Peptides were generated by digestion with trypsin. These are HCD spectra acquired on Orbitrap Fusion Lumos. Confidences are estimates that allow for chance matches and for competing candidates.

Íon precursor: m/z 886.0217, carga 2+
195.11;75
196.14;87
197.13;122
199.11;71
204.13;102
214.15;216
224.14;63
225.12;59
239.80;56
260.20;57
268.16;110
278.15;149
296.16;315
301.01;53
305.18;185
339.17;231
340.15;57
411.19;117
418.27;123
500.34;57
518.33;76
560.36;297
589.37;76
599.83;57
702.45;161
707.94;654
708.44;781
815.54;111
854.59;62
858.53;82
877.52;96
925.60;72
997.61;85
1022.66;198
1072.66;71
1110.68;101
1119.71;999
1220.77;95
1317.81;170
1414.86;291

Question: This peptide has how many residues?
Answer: 17 residues.

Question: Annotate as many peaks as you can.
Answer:
  204.13 y2 +GK
  305.18 y3 +T
  418.27 y4 +I
  925.60 y9
  1022.66 y10 +P
  1119.71 y11 +P
  560.36 y11++
  1220.77 y12 +T
  1317.81 y13 +P
  1414.86 y14 +P
  707.94 y14++
  224.14 b2-H2O
  225.12 b2-NH3
  339.17 b3-H2O
  340.15 b3-NH3
  214.15 a2
  195.11 internal PP
  199.11 internal PT
  278.15 internal PPT-H2O
  296.16 internal PPT
  411.19 internal DPPT
  518.33 internal PPPLL
  589.37 internal PPPLLA
  708.44 y14++ M+1

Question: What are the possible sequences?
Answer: QIDPPTPPPLLAIITGK (confidence 99%)